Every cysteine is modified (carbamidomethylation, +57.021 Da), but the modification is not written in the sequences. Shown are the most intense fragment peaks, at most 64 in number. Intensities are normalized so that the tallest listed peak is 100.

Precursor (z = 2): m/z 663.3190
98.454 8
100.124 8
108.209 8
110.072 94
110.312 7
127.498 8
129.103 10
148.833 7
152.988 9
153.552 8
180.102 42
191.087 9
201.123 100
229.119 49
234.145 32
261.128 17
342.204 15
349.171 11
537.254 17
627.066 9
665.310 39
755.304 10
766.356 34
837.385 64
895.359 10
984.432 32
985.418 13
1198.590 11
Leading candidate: DIIM[Oxidation]ATGASTDSK - high, 99%
Mods: oxidation on M4 | Intensity explained: 62% | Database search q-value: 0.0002 | Residues whose order the peaks leave open: D1-I2, G7-A8, S9-T10, S12-K13
Fragment matches:
201.123 → a2
837.385 → y9
229.119 → b2
665.310 → y7
766.356 → y8
234.145 → y2
984.432 → y10
537.254 → y5
261.128 → int IM[Oxidation]
342.204 → b3
349.171 → y3
129.103 → y1-H2O

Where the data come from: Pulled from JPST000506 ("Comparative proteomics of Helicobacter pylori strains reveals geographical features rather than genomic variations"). Sample conditions: organism: Helicobacter pylori. The digesting enzyme was trypsin.